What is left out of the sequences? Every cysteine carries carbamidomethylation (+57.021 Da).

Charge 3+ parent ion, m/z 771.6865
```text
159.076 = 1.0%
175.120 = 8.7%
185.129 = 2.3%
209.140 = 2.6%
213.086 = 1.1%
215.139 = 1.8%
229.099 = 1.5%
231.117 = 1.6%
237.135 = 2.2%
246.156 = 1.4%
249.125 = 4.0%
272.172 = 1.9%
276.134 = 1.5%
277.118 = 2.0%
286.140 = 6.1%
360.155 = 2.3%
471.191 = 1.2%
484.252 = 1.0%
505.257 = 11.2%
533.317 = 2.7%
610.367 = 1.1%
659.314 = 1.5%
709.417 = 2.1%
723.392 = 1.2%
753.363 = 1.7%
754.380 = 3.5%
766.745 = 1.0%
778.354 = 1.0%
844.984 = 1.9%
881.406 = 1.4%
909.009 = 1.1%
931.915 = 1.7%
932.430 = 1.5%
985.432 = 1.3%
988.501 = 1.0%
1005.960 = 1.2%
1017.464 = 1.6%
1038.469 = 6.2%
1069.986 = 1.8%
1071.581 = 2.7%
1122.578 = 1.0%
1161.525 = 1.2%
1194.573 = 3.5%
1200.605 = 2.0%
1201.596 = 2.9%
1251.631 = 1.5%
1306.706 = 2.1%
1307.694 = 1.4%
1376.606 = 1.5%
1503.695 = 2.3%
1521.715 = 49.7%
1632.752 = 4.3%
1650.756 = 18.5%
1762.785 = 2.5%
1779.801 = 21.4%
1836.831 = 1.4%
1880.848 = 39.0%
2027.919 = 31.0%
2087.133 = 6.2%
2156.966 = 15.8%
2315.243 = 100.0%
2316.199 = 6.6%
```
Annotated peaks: 159.076 is int GT, 175.120 is y1, 249.125 is int FT, 277.118 is int EF, 286.140 is b3, 484.252 is int PTER, 505.257 is y4, 778.354 is y7, 881.406 is y15-H2O²⁺, 931.915 is y16-H2O²⁺, 1038.469 is y9, 1194.573 is y10, 1503.695 is y13-H2O, 1521.715 is y13, 1632.752 is y14-H2O, 1650.756 is y14, 1762.785 is y15-NH3, 1779.801 is y15, 1880.848 is y16, 2027.919 is y17, 2156.966 is y18
First choice: GVEFTEEPTERPYGTDCGLR - very high, 99%
Modified residues: only the fixed ones | Elemental formula: C98H149N27O36S | Monoisotopic mass: 2312.0379 Da | Error: -0.1 ppm | Intensity explained: 57% | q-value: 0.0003 | Protein match: Glyoxalase-like domain protein (SRIMR7_18530, A0ABY3Z1M1) | Residues: 103-122 | Organism: Streptomyces rimosus | Neutral mass: 2312.038 Da

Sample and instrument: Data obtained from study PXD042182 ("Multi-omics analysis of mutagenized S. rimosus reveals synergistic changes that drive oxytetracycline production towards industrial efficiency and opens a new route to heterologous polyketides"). The specimen is from Streptomyces rimosus subsp. rimosus. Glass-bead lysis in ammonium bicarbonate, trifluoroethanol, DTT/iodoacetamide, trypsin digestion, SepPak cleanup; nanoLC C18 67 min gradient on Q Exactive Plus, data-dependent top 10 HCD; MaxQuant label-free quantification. Sample details: material: cells. Proteolysis: trypsin. The peak lists were processed by MaxQuant, which moves fragments of known charge to their 1+ m/z.